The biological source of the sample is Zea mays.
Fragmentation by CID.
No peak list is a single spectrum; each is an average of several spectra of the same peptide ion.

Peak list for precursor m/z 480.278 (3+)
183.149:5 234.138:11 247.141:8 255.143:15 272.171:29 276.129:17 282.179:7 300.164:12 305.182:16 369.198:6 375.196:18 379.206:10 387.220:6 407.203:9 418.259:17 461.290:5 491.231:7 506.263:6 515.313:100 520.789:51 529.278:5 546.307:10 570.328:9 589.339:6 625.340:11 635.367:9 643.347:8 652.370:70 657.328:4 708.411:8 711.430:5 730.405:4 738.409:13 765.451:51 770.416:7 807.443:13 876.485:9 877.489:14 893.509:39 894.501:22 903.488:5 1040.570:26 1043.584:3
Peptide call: WLVFQLHPLASK
Assignment confidence: 0.99
Next best: none close
Molecular formula: C71H107N17O15; Theoretical neutral mass: 1437.8133 Da; Stretches of unproven order: W1-L2, S11-K12
Assigned peaks: 234.138 y(2); 247.141 int(VF); 272.171 a(2); 276.129 int(FQ); 282.179 int(PLA); 300.164 b(2); 305.182 y(3); 375.196 int(VFQ); 379.206 int(QLH); 418.259 y(4); 515.313 y(5); 520.789 y(9)^2; 546.307 b(4); 570.328 y(10)^2; 652.370 y(6); 657.328 b(5)-NH3; 765.451 y(7); 770.416 b(6)-NH3; 876.485 y(8)-NH3; 893.509 y(8); 894.501 y(8) isotope; 1040.570 y(9)